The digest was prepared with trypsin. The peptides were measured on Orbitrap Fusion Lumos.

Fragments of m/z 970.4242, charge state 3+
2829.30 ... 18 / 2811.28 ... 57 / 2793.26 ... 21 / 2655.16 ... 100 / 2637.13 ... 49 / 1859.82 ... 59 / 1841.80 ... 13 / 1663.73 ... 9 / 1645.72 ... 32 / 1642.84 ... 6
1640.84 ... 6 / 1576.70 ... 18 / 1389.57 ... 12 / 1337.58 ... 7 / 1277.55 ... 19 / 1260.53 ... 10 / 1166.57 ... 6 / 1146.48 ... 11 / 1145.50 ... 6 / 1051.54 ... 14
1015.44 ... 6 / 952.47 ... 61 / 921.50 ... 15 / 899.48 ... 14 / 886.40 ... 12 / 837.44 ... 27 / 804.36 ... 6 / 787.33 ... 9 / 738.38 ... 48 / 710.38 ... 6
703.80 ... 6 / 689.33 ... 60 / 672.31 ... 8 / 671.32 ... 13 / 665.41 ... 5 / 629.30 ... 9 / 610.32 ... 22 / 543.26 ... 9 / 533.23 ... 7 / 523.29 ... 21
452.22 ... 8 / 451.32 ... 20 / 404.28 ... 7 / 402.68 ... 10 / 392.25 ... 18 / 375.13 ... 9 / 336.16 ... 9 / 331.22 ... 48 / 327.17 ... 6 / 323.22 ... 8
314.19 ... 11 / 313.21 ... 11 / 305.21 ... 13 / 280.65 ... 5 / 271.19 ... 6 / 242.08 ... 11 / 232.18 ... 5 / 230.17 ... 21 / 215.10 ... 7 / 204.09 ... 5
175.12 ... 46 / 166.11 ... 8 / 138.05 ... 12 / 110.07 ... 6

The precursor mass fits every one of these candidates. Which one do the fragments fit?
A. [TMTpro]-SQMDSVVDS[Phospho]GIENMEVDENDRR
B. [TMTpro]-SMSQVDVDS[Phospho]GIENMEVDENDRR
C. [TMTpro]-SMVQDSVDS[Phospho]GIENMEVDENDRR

(B)

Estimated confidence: 99%
Assigned peaks: 166.11 [y2++] | 175.12 [y1] | 215.10 [internal VD] | 280.65 [y4++] | 305.21 [tag ion] | 313.21 [y2-H2O] | 314.19 [y2-NH3] | 331.22 [y2] | 336.16 [y5-H2O++] | 375.13 [internal ENM] | 392.25 [b1] | 402.68 [y6++] | 452.22 [y7++] | 523.29 [b2] | 543.26 [y4-NH3] | 610.32 [b3] | 671.32 [y5-H2O] | 672.31 [y5-NH3] | 689.33 [y5] | 703.80 [y11++] | 710.38 [a4] | 738.38 [b4] | 787.33 [y6-NH3] | 804.36 [y6] | 837.44 [b5] | 886.40 [y7-NH3] | 952.47 [b6] | 1015.44 [y8-NH3] | 1051.54 [b7] | 1145.50 [y9-H2O] | 1146.48 [y9-NH3] | 1166.57 [b8] | 1260.53 [y10-NH3] | 1277.55 [y10] | 1389.57 [y11-NH3] | 1576.70 [y13] | 1645.72 [y14-H3PO4]